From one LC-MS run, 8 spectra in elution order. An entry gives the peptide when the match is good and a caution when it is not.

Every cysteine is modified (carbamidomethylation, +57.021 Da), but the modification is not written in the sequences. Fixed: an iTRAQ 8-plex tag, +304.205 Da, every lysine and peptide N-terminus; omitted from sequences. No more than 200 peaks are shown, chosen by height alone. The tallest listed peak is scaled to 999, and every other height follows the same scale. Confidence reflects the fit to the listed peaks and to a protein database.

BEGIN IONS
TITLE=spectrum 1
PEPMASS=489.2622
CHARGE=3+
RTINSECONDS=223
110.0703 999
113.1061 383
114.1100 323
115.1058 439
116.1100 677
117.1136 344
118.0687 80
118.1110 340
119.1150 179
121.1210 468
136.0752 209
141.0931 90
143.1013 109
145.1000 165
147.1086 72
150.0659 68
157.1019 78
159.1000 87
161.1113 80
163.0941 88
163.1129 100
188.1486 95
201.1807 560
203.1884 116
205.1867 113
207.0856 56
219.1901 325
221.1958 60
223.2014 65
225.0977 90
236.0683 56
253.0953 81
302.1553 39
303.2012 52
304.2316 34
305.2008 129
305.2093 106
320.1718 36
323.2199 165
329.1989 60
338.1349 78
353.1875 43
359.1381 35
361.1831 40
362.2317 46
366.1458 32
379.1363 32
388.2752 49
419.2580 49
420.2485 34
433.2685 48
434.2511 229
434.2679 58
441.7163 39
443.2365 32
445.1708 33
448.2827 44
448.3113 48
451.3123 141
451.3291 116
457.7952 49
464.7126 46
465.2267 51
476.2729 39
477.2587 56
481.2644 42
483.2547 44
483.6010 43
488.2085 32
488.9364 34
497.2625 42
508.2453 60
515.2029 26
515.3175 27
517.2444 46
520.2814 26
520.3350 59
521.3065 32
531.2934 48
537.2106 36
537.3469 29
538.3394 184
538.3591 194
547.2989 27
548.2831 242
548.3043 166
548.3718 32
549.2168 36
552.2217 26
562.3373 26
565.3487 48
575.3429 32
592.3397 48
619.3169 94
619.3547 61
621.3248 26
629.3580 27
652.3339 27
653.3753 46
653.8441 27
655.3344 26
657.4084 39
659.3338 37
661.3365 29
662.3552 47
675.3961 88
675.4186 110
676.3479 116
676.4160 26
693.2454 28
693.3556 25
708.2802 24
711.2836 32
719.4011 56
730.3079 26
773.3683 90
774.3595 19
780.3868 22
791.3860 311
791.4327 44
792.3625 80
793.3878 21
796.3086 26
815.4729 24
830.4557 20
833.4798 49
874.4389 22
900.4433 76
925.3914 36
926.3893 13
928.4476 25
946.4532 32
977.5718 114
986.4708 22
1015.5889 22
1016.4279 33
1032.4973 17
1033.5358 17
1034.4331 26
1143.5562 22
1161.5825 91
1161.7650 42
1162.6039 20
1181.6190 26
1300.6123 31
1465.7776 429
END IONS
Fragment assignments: immonium H 110.0703; reporter 113.1061; reporter 114.1100; reporter 115.1058; reporter 116.1100; reporter 117.1136; reporter 118.1110; reporter 119.1150; reporter 121.1210; y3-H2O^2+ 329.1989; b1 434.2511; y1 451.3123; prec-H2O^3+ 483.2547; prec-NH3^3+ 483.6010; b7^2+ 508.2453; y2-H2O 520.3350; y2 538.3591; b2 548.3043; y3-H2O 657.4084; b4-NH3 659.3338; y3 675.4186; b4 676.3479; y3 iso1 676.4160; b5-H2O 773.3683; b5-NH3 774.3595; b5 791.3860; b6 928.4476
Shortlist:
1. ENAGDHSK [0.70]
Observed mass: 1464.765 Da

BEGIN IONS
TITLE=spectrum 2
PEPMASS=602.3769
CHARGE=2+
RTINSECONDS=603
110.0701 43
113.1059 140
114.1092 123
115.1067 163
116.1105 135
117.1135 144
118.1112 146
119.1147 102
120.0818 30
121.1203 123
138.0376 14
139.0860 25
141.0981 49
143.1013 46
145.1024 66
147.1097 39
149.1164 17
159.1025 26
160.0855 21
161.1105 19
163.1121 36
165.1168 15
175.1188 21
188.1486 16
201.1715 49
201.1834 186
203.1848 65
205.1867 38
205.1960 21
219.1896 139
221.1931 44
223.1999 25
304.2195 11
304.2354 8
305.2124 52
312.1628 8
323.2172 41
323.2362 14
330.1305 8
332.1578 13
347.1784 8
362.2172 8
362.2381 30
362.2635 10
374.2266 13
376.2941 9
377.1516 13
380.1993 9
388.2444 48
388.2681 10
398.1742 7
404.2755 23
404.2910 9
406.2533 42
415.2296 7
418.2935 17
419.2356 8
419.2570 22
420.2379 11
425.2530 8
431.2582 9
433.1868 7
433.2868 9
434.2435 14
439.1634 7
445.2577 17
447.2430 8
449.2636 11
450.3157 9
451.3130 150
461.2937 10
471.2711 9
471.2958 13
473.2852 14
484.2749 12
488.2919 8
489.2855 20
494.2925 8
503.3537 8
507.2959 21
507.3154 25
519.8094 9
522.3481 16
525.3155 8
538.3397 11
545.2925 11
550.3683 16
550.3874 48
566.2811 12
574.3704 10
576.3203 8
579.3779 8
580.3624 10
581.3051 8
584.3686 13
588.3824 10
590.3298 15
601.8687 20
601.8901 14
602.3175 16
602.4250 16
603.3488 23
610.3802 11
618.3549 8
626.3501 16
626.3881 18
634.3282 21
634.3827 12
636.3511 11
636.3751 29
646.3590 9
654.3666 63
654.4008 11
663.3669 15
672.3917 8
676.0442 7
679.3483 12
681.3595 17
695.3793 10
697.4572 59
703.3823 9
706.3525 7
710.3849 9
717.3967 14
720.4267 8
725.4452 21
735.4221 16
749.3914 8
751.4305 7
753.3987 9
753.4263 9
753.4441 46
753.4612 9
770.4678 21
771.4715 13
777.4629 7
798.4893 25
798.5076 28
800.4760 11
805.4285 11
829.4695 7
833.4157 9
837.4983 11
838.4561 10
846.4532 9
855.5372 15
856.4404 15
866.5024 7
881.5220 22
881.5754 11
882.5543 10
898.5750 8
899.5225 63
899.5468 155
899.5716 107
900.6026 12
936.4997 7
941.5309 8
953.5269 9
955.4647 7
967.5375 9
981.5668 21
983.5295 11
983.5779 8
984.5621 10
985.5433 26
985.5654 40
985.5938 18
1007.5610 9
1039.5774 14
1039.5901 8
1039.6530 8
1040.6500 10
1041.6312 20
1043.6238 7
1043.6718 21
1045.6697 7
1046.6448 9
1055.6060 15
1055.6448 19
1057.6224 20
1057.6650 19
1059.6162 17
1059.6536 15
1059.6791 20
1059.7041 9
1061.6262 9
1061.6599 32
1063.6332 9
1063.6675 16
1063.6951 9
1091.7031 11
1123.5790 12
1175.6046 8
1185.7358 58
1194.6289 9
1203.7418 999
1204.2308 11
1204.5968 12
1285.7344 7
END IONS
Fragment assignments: reporter 113.1059; reporter 114.1092; reporter 115.1067; reporter 116.1105; reporter 117.1135; reporter 118.1112; reporter 119.1147; reporter 121.1203; y1 175.1188; whole tag 305.2124; y3 388.2444; b1 406.2533; b2 507.3154; y5 584.3686; y6 697.4572; y7 798.4893; b5-H2O 798.5076
Shortlist:
1. TTLPVRGR [0.35]
Observed mass: 1202.739 Da

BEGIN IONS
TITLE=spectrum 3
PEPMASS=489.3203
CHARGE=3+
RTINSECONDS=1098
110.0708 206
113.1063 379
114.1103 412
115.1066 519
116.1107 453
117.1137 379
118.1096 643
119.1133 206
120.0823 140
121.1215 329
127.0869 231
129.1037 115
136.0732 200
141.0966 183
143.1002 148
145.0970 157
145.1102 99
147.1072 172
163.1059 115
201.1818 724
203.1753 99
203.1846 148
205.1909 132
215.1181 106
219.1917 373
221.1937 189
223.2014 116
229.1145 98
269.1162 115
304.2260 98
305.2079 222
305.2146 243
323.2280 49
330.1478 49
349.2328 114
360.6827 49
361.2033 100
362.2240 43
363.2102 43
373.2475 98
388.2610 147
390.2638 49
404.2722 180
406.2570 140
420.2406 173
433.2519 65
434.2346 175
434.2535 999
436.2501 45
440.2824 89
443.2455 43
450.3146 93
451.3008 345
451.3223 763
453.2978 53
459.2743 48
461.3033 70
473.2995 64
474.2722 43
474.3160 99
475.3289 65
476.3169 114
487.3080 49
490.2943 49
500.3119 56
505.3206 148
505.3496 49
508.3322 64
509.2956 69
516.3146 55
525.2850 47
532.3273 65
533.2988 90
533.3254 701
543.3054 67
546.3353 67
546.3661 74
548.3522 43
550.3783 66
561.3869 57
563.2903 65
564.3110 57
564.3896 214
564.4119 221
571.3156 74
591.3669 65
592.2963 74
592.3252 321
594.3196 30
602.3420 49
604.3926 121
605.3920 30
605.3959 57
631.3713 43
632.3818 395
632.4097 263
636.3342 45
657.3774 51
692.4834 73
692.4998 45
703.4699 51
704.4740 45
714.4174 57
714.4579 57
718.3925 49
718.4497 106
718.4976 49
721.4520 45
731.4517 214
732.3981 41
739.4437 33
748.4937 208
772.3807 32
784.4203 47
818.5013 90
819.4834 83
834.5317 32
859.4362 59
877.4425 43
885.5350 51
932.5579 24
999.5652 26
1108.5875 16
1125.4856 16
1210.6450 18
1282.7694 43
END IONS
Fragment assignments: reporter 113.1063; reporter 114.1103; reporter 115.1066; reporter 116.1107; reporter 117.1137; reporter 118.1096; reporter 119.1133; reporter 121.1215; a1 406.2570; b1 434.2535; b5^2+ 451.3008; y1 451.3223; a2 505.3206; y2 508.3322; b2 533.3254; a3 604.3926; a3 iso1 605.3920; a3 iso1 605.3959; b3 632.3818; y4 721.4520; y5 834.5317
Shortlist:
1. EVVIRGGK [0.40]
2. EVVVVAIK with an M+1 precursor [0.35]
Another sequence also explains some of the peaks.
Observed mass: 1464.939 Da

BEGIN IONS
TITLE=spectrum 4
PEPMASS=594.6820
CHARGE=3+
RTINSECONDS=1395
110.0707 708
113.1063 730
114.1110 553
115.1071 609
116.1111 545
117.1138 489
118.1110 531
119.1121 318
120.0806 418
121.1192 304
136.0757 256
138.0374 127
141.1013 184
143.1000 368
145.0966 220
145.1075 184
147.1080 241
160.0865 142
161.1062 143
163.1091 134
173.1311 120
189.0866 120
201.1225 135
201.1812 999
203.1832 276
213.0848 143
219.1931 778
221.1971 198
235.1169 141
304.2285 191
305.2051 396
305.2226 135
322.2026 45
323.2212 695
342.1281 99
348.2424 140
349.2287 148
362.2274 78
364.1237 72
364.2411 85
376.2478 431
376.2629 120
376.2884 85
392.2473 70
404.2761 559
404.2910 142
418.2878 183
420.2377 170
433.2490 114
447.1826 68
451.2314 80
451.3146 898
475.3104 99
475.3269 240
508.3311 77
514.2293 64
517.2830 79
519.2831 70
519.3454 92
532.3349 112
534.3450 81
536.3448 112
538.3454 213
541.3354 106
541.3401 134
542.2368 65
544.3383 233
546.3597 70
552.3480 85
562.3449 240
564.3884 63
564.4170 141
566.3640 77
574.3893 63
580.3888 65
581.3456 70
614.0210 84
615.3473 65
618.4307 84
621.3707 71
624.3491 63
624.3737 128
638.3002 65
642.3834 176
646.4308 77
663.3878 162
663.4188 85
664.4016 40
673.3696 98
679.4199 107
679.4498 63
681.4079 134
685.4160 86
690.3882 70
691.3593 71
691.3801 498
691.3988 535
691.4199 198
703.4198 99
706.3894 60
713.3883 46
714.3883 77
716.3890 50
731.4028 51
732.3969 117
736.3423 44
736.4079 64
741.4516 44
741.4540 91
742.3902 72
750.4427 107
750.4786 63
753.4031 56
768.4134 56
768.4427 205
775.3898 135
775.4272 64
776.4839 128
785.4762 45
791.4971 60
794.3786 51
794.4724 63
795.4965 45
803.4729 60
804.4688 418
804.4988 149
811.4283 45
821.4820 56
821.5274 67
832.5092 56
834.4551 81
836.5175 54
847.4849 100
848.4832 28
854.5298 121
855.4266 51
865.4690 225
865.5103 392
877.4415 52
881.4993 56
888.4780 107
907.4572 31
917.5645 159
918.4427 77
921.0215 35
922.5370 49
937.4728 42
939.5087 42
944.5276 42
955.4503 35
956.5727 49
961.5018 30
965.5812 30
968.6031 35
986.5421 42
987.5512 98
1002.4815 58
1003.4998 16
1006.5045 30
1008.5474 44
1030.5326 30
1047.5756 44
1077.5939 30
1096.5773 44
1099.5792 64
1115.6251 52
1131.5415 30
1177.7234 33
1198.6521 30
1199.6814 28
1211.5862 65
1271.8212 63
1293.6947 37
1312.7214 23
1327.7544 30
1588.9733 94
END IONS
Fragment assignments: reporter 113.1063; reporter 114.1110; reporter 115.1071; reporter 116.1111; reporter 117.1138; reporter 118.1110; reporter 119.1121; reporter 121.1192; b1 376.2478; y5^2+ 433.2490; y1 451.3146; b2 475.3104; a3 534.3450; b3-H2O 544.3383; b3 562.3449; y3-H2O 663.3878; b4-H2O 673.3696; y3 681.4079; b4 691.3988; y4-H2O 750.4427; y4 768.4427; a5 776.4839; b5 804.4688; y5-H2O 847.4849; y5-H2O iso1 848.4832; y5 865.5103; b6 917.5645
Shortlist:
1. AVSELIPSTEK [0.98]
Mods: only the fixed ones; Calculated monoisotopic mass: 1781.0396 Da; Bond coverage: 9 of 10; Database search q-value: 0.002; Observed mass: 1781.024 Da

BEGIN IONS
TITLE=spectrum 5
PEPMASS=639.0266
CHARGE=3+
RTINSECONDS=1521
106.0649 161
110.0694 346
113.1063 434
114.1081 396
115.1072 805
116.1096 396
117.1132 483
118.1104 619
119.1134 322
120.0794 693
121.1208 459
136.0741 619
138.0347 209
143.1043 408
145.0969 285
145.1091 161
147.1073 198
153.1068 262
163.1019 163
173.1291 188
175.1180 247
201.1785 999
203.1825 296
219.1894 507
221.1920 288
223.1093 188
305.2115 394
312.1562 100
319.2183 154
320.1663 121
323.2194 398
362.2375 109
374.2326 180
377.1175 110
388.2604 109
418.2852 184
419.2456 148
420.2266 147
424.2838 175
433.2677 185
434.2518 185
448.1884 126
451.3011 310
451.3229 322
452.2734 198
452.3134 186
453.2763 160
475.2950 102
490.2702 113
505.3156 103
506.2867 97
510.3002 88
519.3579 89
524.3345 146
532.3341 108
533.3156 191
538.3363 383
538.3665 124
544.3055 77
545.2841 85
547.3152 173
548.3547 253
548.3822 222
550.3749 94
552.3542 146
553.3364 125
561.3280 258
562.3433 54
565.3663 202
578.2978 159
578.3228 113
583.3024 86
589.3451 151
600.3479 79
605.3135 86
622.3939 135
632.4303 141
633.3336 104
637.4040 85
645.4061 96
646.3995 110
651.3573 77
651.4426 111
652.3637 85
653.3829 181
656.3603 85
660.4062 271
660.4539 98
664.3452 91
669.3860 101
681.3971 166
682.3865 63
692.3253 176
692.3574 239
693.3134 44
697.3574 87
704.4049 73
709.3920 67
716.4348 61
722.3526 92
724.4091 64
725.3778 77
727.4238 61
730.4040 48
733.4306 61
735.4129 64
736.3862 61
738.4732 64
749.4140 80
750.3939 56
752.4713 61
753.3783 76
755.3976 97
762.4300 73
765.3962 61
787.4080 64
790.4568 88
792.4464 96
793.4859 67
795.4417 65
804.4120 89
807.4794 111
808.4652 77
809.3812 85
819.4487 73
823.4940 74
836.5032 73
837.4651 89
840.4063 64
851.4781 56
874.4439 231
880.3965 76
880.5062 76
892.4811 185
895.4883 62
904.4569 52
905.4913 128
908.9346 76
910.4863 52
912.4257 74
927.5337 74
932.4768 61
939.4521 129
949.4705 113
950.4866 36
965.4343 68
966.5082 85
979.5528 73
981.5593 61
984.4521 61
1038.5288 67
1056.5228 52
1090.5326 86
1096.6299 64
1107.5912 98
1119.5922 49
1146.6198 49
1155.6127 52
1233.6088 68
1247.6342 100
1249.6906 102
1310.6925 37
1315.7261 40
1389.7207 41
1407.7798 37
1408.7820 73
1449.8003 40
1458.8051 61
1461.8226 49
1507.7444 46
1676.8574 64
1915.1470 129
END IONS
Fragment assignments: no assignments
Shortlist: unknown
Observed mass: 1914.058 Da

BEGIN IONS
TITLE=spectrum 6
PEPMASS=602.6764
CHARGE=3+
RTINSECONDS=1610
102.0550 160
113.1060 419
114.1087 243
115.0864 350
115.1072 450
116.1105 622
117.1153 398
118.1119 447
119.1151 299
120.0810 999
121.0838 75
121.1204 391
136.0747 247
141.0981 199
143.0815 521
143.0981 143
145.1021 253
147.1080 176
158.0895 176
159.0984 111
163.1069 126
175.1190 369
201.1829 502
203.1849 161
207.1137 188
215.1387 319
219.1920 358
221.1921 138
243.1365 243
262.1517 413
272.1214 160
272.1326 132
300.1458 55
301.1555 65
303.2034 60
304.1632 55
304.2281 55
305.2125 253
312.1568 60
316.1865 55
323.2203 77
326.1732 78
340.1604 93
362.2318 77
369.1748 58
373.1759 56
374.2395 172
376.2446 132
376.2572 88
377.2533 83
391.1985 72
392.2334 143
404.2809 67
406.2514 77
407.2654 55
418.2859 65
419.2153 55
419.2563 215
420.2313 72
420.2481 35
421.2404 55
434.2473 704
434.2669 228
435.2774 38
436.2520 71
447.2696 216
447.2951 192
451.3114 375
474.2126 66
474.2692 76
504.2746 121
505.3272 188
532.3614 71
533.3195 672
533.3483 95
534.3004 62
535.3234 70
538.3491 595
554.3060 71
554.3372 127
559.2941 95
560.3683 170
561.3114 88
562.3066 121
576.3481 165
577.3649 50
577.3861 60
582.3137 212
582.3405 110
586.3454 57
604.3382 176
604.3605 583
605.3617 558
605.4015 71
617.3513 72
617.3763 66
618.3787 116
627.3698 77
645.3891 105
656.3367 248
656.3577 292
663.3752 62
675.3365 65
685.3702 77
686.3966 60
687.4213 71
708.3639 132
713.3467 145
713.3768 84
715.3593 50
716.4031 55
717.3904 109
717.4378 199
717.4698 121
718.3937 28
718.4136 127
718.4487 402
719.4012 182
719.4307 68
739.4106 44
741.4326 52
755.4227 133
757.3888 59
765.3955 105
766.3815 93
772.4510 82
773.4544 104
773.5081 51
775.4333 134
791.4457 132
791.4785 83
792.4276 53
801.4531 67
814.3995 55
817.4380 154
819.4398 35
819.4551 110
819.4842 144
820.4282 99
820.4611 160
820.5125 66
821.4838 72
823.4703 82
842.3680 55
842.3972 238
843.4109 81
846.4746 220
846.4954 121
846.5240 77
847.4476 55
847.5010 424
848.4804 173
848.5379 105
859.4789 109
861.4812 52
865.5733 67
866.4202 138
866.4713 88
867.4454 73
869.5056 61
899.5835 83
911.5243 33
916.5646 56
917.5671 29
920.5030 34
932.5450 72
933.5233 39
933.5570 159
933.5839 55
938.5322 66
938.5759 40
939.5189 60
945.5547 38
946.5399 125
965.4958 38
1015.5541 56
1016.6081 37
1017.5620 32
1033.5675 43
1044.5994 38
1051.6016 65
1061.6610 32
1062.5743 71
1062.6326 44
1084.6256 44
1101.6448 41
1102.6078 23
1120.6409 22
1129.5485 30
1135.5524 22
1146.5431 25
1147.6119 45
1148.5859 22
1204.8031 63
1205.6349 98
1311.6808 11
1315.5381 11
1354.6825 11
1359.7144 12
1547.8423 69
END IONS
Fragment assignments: reporter 113.1060; reporter 114.1087; reporter 115.1072; reporter 116.1105; reporter 117.1153; reporter 118.1119; reporter 119.1151; reporter 121.1204; y1-NH3 158.0895; y3^2+ 159.0984; y1 175.1190; whole tag 305.2125; b2 505.3272; y5 559.2941; b4-H2O 645.3891; y6 656.3577; y7 755.4227; b5-H2O 773.4544; b5 791.4457; b6-H2O 920.5030; b6 938.5322; y9 1015.5541; b7 1051.6016
Shortlist:
1. SLASQFLVPQNAAR [0.70]
Observed mass: 1805.007 Da
Probably co-isolated: EVALEVSSFSK (3+), giving b2 533.3195; y2 538.3491; b3 604.3605; y4 772.4510; y5 859.4789; b6 945.5547

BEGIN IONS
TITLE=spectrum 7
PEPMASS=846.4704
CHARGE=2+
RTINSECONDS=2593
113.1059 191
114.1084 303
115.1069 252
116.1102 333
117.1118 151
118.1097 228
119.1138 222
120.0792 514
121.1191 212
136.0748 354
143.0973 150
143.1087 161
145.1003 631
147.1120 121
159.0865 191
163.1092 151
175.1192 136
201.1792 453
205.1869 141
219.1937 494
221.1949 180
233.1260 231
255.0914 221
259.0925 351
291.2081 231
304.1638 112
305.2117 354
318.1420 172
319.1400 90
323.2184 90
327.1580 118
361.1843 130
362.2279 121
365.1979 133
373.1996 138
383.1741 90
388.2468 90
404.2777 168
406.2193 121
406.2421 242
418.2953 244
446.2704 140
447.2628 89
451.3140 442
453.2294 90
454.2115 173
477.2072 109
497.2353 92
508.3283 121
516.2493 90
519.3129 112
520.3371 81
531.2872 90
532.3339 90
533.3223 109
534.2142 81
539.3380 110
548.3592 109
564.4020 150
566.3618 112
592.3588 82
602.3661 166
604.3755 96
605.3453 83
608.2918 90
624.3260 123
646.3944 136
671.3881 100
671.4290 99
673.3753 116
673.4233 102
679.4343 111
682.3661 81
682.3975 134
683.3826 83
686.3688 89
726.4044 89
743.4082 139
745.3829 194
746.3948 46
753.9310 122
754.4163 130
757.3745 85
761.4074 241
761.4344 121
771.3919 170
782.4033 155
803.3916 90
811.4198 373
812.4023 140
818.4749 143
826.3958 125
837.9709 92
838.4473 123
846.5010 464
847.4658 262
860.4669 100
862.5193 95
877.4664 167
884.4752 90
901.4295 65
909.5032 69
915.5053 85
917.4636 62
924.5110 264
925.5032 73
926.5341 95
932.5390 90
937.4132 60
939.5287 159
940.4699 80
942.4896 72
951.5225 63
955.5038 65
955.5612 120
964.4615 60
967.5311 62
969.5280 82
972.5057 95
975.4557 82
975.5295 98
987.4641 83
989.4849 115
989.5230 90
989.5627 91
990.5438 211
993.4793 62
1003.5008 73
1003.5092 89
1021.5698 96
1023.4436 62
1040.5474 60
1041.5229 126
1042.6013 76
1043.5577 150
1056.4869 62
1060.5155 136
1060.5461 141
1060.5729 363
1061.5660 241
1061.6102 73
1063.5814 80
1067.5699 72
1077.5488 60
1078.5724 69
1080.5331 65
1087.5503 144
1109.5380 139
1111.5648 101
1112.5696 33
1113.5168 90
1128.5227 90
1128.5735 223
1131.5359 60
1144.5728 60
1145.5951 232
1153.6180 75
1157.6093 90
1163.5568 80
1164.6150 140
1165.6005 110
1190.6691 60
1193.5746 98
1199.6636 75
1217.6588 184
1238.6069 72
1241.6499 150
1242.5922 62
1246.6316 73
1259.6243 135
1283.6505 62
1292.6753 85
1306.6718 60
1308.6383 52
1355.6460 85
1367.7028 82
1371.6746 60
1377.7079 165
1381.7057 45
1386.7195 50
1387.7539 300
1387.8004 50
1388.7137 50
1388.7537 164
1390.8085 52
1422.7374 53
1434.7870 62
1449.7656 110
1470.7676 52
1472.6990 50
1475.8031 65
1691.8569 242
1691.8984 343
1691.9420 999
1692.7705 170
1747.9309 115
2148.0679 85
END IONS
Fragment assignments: reporter 113.1059; reporter 114.1084; reporter 115.1069; reporter 116.1102; reporter 117.1118; reporter 118.1097; reporter 119.1138; reporter 121.1191; whole tag 305.2117; b1 362.2279; y1 451.3140; y2 564.4020; b3 624.3260; y3 679.4343; b4 771.3919; prec-NH3^2+ 837.9709; b5 884.4752; b7 1128.5735; b8 1241.6499; prec 1691.9420
Shortlist:
1. GFDFIEDLK [0.60]
Observed mass: 1690.926 Da

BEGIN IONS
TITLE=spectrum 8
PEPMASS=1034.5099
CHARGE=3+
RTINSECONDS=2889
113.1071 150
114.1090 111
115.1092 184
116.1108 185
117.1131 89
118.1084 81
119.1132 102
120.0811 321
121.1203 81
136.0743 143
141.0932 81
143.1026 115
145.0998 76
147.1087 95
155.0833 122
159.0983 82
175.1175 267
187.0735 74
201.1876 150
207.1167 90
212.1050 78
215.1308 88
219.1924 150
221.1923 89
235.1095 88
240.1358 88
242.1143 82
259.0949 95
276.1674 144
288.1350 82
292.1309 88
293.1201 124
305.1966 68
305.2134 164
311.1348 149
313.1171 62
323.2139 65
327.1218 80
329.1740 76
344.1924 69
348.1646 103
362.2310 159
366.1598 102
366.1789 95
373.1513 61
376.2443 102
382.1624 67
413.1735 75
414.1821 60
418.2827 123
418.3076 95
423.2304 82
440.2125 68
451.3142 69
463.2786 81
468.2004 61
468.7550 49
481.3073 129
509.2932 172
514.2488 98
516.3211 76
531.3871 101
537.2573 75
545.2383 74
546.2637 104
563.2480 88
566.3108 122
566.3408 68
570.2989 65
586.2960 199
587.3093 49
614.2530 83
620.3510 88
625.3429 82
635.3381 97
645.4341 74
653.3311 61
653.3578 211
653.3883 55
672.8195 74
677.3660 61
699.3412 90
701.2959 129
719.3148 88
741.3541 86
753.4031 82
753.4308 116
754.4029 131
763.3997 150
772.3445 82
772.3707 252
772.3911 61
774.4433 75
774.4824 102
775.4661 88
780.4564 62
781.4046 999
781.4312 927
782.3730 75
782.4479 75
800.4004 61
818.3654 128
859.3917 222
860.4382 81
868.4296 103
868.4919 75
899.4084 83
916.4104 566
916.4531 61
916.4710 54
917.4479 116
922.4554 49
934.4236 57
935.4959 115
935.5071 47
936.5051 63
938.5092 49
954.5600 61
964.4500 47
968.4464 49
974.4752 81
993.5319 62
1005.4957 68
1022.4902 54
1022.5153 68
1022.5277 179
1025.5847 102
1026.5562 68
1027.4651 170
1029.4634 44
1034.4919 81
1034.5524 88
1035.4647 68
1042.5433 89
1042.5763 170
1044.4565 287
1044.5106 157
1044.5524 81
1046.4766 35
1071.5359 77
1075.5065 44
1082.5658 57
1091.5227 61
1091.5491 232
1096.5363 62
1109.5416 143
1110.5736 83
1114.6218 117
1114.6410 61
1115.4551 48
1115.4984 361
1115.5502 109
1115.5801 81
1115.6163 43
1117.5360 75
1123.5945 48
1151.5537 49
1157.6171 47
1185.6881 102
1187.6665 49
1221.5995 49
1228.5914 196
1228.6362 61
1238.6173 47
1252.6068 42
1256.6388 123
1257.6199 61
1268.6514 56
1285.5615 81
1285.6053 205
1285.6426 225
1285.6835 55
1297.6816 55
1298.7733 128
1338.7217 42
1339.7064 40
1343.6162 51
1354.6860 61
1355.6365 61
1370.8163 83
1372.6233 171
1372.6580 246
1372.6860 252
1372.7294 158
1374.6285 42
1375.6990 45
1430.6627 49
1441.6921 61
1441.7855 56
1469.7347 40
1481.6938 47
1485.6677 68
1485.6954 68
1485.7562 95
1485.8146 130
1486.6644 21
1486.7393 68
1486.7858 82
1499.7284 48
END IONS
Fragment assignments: no assignments
Shortlist: no confident match
Observed mass: 3100.508 Da

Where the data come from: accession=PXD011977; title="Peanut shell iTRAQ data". The specimen is from Arachis hypogaea. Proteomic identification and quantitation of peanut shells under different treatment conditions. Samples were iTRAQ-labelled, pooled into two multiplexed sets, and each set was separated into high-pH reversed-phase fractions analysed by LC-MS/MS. Sample details: run type: fraction series; material: shell; extract: high-pH reversed-phase peptide fraction; itraq channels: mixed treatment conditions. Proteolysis was carried out with trypsin. The spectra were recorded on TripleTOF 5600.